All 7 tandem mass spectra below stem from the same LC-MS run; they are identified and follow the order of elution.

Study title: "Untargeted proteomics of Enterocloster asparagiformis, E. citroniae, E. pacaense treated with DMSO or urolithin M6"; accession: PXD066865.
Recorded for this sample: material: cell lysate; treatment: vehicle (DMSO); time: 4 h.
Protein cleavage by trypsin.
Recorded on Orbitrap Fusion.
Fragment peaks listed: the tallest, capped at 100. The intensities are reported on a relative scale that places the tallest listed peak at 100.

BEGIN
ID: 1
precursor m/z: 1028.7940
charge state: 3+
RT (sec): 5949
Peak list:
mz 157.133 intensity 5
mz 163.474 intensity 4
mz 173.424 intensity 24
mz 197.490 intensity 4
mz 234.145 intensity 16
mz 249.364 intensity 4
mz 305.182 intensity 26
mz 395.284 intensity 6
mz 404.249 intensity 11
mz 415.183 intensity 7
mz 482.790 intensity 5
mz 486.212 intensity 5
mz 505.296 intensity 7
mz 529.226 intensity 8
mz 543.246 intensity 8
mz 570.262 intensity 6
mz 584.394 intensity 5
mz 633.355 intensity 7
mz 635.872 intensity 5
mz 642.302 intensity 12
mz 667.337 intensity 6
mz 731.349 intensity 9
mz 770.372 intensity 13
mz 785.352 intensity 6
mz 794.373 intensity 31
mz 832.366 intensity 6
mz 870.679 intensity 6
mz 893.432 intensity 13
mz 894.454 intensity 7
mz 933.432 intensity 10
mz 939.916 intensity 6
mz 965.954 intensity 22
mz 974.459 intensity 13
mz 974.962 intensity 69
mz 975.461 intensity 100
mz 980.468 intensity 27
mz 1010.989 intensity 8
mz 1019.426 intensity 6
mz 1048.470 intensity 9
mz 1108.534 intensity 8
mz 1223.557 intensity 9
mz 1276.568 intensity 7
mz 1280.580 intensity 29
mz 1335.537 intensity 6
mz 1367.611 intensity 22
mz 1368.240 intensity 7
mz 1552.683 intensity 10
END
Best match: ALDDAGVQYDLDQQNASGDQSVC[+58.0055]QTVASK
Estimated probability: 90%
Protein match: ABC transporter substrate binding protein (CLOSTASPAR_05830, C0D980)
Organism: [Clostridium] asparagiforme
Explained peaks: 157.133 [a2], 234.145 [y2], 305.182 [y3], 404.249 [y4], 415.183 [b4], 486.212 [b5], 505.296 [y5], 543.246 [b6], 633.355 [y6], 642.302 [b7], 770.372 [b8], 794.373 [y7], 832.366 [y16-17(2+)], 893.432 [y8], 933.432 [b9], 980.468 [y9], 1048.470 [b10], 1108.534 [y10], 1223.557 [y11], 1276.568 [b12], 1280.580 [y12], 1367.611 [y13], 1552.683 [y15]

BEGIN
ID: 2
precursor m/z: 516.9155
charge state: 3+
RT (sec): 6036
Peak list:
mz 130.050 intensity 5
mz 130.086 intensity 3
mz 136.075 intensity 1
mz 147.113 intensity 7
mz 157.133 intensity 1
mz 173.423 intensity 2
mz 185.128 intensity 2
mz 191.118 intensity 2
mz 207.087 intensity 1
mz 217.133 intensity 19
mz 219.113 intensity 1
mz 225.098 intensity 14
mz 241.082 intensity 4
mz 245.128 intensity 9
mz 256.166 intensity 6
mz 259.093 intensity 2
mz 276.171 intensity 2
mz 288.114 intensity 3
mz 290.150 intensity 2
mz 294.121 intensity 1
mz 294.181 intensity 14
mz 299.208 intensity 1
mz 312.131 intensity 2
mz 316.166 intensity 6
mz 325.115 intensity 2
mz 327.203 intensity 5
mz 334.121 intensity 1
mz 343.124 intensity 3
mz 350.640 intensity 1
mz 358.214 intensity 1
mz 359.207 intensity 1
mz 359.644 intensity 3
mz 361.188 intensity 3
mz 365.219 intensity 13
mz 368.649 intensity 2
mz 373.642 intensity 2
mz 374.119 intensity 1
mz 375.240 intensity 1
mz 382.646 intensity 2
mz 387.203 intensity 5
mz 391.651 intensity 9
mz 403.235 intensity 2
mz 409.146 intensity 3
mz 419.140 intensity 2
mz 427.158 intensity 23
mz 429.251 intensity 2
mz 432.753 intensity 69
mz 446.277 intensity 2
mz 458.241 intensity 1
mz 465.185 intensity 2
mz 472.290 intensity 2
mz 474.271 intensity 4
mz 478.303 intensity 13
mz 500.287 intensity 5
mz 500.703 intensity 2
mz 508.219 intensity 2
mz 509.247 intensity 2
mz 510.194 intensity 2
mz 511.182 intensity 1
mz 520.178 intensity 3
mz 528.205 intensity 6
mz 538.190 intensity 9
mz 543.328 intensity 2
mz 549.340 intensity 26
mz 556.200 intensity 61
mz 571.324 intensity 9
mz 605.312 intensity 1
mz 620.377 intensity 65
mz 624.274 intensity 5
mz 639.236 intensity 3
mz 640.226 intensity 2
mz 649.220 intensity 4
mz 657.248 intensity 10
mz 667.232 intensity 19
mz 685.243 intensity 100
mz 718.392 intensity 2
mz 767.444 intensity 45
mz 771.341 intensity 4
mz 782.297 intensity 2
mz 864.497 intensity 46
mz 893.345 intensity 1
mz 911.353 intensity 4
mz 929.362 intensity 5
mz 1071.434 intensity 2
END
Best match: HSSDEEPFAALAFK
Estimated probability: 99%
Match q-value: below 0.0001
Protein match: Elongation factor G (fusA, A0ABV1DF16)
Organism: Enterocloster hominis
Explained peaks: 130.086 [y1-17], 147.113 [y1], 157.133 [internal-AL-28], 185.128 [internal-AL], 191.118 [internal-FA-28], 207.087 [b2-18], 217.133 [internal-PF-28], 219.113 [internal-FA], 225.098 [b2], 241.082 [internal-EE-18], 245.128 [internal-PF], 256.166 [internal-AAL], 259.093 [internal-EE], 276.171 [y2-18], 290.150 [internal-FAA], 294.121 [b3-18], 294.181 [y2], 312.131 [b3], 316.166 [internal-PFA], 327.203 [internal-AALA], 334.121 [b6-18(2+)], 343.124 [b6(2+)], 365.219 [y3], 374.119 [internal-DEE], 382.646 [b7-18(2+)], 387.203 [internal-PFAA], 391.651 [b7(2+)], 403.235 [internal-FAAL], 409.146 [b4-18], 419.140 [internal-SSDE], 427.158 [b4], 432.753 [y8(2+)], 465.185 [b8(2+)], 478.303 [y4], 500.287 [internal-PFAAL], 500.703 [b9(2+)], 528.205 [a5], 538.190 [b5-18], 549.340 [y5], 556.200 [b5], 571.324 [internal-PFAALA], 620.377 [y6], 657.248 [a6], 667.232 [b6-18], 685.243 [b6], 767.444 [y7], 782.297 [b7], 864.497 [y8], 911.353 [b8-18], 929.362 [b8], 1071.434 [b10]

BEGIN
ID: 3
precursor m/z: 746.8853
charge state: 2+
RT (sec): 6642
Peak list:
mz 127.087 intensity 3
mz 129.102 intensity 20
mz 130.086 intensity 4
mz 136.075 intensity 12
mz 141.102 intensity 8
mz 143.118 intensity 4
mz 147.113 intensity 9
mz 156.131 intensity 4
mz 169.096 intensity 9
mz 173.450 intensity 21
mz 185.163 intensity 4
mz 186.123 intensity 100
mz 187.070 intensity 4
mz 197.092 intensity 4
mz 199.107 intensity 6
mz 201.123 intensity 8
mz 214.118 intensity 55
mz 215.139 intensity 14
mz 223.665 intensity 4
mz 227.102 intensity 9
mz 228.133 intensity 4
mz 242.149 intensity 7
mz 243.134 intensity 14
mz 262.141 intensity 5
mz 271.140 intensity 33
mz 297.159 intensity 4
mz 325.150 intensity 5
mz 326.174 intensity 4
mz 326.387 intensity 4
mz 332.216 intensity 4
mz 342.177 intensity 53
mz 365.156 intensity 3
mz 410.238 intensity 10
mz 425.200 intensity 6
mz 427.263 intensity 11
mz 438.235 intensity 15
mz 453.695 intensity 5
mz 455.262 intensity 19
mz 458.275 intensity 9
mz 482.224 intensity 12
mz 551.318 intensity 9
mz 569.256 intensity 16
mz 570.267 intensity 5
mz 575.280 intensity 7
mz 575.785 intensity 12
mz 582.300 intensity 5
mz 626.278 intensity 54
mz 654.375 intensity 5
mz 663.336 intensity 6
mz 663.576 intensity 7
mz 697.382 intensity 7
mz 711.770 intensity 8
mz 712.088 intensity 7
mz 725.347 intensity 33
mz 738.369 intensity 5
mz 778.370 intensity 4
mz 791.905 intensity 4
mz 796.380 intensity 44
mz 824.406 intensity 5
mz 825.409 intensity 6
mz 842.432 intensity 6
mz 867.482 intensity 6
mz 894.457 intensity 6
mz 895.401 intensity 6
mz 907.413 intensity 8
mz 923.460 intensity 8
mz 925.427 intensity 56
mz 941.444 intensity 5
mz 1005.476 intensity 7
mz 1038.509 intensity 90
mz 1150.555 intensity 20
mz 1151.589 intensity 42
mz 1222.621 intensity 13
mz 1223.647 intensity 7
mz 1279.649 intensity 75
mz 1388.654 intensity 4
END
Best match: NVGAILEAVGSGYDK
Estimated probability: 99%
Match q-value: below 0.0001
Protein match: Putative endoribonuclease L-PSP (CLOSTASPAR_00248, C0CTF0)
Organism: [Clostridium] asparagiforme
Explained peaks: 129.102 [y1-18], 130.086 [y1-17], 136.075 [Y immonium], 147.113 [y1], 186.123 [a2], 197.092 [b2-17], 214.118 [b2], 215.139 [internal-LE-28], 228.133 [internal-VGA], 242.149 [internal-GAI], 243.134 [internal-LE], 262.141 [y2], 271.140 [b3], 325.150 [b4-17], 342.177 [b4], 425.200 [y3], 427.263 [a5], 438.235 [b5-17], 455.262 [b5], 482.224 [y4], 551.318 [b6-17], 569.256 [y5], 626.278 [y6], 697.382 [b7], 725.347 [y7], 738.369 [precursor-17(2+)], 778.370 [y8-18], 796.380 [y8], 867.482 [b9], 907.413 [y9-18], 925.427 [y9], 1038.509 [y10], 1151.589 [y11], 1222.621 [y12], 1279.649 [y13]

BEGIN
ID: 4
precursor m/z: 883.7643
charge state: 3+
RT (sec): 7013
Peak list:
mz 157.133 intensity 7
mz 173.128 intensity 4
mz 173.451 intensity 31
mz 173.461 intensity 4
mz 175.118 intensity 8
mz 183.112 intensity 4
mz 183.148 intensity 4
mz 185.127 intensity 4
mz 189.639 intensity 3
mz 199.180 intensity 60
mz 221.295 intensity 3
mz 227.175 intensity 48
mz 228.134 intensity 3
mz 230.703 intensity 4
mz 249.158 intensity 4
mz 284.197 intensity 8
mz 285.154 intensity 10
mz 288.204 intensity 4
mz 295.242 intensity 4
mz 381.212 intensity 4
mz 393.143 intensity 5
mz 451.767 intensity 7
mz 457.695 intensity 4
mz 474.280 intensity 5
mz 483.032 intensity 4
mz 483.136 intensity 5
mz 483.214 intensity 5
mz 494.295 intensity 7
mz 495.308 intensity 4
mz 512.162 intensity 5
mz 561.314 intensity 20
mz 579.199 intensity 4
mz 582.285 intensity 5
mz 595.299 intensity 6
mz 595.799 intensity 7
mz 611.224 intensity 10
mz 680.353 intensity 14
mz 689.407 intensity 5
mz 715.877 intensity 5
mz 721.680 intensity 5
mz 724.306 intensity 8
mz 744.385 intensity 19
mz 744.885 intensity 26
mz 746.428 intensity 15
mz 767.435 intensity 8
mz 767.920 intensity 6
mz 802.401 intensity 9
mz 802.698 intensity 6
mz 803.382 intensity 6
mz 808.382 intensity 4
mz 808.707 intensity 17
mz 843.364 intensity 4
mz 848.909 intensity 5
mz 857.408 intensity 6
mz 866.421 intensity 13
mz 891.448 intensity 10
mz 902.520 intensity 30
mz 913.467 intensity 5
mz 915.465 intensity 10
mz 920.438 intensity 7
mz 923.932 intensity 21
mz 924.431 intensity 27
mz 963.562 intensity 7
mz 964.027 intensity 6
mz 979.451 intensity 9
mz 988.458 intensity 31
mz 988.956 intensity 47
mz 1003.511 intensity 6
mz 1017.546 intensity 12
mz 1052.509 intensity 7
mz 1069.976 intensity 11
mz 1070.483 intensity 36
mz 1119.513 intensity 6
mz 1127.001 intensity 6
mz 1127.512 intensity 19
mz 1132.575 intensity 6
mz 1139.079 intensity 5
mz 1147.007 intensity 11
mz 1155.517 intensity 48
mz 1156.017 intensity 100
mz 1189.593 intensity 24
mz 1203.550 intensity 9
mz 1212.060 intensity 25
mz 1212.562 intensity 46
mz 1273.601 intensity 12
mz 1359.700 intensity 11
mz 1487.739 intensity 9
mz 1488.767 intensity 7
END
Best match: LLIGNYEDEDGAGLGDDGVGKSWLR
Estimated probability: 99%
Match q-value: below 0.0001
Explained peaks: 175.118 [y1], 199.180 [a2], 227.175 [b2], 228.134 [internal-GLG], 284.197 [internal-LIG], 285.154 [internal-IGN], 288.204 [y2], 451.767 [y8(2+)], 474.280 [y3], 494.295 [b5-17], 561.314 [y4], 595.299 [y11(2+)], 595.799 [y11(2+) iso1], 680.353 [y13(2+)], 689.407 [y5], 715.877 [y14(2+)], 744.385 [y15(2+)], 744.885 [y15(2+) iso1], 746.428 [y6], 857.408 [y17-18(2+)], 866.421 [y17(2+)], 902.520 [y8], 923.932 [y18(2+)], 924.431 [y18(2+) iso1], 979.451 [y19-18(2+)], 988.458 [y19(2+)], 988.956 [y19(2+) iso1], 1017.546 [y9], 1069.976 [y20(2+)], 1127.001 [y21(2+)], 1132.575 [y10], 1147.007 [y22-17(2+)], 1155.517 [y22(2+)], 1156.017 [y22(2+) iso1], 1189.593 [y11], 1203.550 [y23-17(2+)], 1212.060 [y23(2+)], 1212.562 [y23(2+) iso1], 1359.700 [y13]

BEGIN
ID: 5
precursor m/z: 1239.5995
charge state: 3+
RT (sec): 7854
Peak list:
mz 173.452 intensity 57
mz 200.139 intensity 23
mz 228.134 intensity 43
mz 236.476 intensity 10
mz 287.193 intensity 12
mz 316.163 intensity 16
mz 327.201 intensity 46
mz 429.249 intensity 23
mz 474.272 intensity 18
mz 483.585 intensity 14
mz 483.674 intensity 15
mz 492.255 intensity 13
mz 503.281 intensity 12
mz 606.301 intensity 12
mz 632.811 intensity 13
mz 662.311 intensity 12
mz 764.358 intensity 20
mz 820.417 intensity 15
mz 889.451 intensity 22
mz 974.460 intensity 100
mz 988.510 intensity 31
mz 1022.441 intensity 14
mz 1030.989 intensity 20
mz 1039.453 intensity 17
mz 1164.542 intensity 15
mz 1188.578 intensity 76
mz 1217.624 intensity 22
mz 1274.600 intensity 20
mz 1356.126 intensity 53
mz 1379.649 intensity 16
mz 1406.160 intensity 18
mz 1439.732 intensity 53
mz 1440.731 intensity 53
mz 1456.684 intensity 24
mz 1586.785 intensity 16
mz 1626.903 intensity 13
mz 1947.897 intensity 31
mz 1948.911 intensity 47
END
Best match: NIVFSSSATVYGDPAFIPITEEC[+58.0055]PKGDITNPYGR
Estimated probability: 90%
Protein match: UDP-glucose 4-epimerase (galE, C0D9F1)
Organism: [Clostridium] asparagiforme
Explained peaks: 200.139 [a2], 228.134 [b2], 316.163 [internal-PAF], 327.201 [b3], 429.249 [internal-PAFI], 474.272 [b4], 492.255 [y4], 606.301 [y5], 820.417 [y7], 889.451 [b9-18], 974.460 [y17(2+)], 988.510 [b10-18], 1030.989 [y18(2+)], 1188.578 [y21(2+)], 1217.624 [y11], 1274.600 [y23(2+)], 1356.126 [y24(2+)], 1947.897 [y17], 1948.911 [y17 iso1]

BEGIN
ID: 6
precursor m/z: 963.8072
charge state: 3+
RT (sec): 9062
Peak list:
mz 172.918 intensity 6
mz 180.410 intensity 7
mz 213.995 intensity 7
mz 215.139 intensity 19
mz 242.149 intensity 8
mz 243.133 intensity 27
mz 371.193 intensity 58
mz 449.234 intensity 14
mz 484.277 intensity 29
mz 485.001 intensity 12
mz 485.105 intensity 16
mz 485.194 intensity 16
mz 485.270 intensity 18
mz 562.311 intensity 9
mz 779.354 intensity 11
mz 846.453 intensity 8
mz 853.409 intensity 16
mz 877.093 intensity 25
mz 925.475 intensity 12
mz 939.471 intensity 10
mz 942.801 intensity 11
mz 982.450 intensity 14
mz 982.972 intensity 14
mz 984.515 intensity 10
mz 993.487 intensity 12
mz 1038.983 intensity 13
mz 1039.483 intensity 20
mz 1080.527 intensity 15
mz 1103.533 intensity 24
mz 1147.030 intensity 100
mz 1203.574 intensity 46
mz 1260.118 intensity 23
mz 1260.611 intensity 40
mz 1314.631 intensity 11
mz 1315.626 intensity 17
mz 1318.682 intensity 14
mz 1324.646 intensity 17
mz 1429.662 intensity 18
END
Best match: IEQLISEIEEYIDTC[+58.0055]KYQALSNTK
Estimated probability: 90%
Protein match: Vacuolar family H+-ATPase subunit H (CLOSTASPAR_02788, C0D0K2)
Organism: [Clostridium] asparagiforme
Explained peaks: 215.139 [a2], 242.149 [internal-QL], 243.133 [b2], 371.193 [b3], 449.234 [y4], 484.277 [b4], 853.409 [y14(2+)], 982.450 [y16(2+)], 1038.983 [y17(2+)], 1039.483 [y17(2+) iso1], 1147.030 [y19(2+)], 1203.574 [y20(2+)], 1260.118 [y21(2+)], 1260.611 [y21(2+) iso1], 1314.631 [y11], 1315.626 [y22-17(2+)], 1429.662 [y12]

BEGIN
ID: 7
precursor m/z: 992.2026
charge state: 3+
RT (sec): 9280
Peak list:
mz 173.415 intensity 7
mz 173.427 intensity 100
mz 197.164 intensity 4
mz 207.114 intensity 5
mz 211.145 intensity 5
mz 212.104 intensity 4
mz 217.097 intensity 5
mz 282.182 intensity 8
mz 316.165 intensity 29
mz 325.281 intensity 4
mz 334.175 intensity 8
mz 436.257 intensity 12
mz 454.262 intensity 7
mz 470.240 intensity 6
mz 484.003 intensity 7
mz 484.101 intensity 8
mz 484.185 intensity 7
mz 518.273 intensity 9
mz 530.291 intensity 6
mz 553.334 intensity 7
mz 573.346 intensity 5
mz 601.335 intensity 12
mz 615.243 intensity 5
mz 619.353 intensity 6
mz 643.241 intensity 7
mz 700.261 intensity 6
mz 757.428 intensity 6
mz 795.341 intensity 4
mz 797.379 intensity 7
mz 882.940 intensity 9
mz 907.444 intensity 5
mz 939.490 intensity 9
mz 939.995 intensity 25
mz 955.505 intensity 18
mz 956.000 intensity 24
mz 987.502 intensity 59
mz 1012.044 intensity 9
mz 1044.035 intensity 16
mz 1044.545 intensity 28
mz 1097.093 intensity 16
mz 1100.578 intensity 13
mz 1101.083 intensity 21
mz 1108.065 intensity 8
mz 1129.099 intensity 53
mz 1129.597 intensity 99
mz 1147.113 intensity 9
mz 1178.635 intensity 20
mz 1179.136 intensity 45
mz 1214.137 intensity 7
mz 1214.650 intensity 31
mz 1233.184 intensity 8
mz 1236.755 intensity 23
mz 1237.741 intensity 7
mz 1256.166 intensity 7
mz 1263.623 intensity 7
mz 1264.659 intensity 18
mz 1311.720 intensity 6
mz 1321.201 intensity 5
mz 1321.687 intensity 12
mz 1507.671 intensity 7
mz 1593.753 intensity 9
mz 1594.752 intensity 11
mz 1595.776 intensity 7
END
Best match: FSVLTAVGLLPIAVSGADIDKLM(+15.99)EGAASGR
Estimated probability: 90%
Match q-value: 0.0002
Protein match: Glucose-6-phosphate isomerase (pgi, A0ABV1D7W7)
Organism: Enterocloster hominis
Explained peaks: 207.114 [a2], 217.097 [b2-18], 282.182 [internal-PIA], 316.165 [b3-18], 334.175 [b3], 518.273 [y6], 530.291 [b5-18], 601.335 [b6-18], 619.353 [b6], 757.428 [b8-18], 797.379 [y16(2+)], 907.444 [y9], 955.505 [y20-64(2+)], 956.000 [y20-64(2+) iso1], 987.502 [y20(2+)], 1012.044 [y21-64(2+)], 1044.035 [y21(2+)], 1044.545 [y21(2+) iso1], 1097.093 [y23-64(2+)], 1100.578 [y22(2+)], 1101.083 [y22(2+) iso1], 1129.099 [y23(2+)], 1129.597 [y23(2+) iso1], 1178.635 [y24(2+)], 1179.136 [y24(2+) iso1], 1214.137 [y25(2+)], 1256.166 [y26-17(2+)], 1263.623 [y12], 1264.659 [y26(2+)], 1321.201 [y27(2+)], 1593.753 [y16], 1594.752 [y16 iso1]